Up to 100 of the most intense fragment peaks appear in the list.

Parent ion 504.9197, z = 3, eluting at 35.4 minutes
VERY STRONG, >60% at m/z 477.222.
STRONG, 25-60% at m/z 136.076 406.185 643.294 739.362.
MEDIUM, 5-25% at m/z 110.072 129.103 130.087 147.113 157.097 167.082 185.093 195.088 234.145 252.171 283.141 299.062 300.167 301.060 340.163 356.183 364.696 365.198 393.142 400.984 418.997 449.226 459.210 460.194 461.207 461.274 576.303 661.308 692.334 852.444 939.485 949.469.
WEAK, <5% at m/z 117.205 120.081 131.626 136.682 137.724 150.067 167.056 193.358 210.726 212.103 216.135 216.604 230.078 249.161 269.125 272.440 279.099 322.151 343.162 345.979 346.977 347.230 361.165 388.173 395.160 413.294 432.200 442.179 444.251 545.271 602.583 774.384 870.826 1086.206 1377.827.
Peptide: HGPNAPSLYDNLSK (confidence 0.99)
Modifications: none; Bonds covered: 11 of 13; Protein: Gap junction beta-4 protein (GJB4, Q9NTQ9); Taxon: Homo sapiens; Measured neutral mass: 1511.737 Da
Interpreted peaks:
mz,ion
147.113,y1
234.145,y2
347.230,y3
461.274,y4
576.303,y5
739.362,y6
852.444,y7
939.485,y8
195.088,b2
406.185,b4
477.222,b5
661.308,b7
774.384,b8
129.103,y1-18
130.087,y1-17
216.135,y2-18
444.251,y4-17
388.173,b4-18
459.210,b5-18
460.194,b5-17
643.294,b7-18
322.151,b7-18^2
449.226,a5
157.097,int. PS-28
167.082,int. PS-18
185.093,int. PS
212.103,int. PN
230.078,int. DN
269.125,int. GPN
279.099,int. YD
283.141,int. PNA
340.163,int. GPNA
343.162,int. DNL
393.142,int. YDN
110.072,imm(H)
136.076,imm(Y)

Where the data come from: organism=Homo sapiens. Digest: trypsin. Dissociation method: HCD.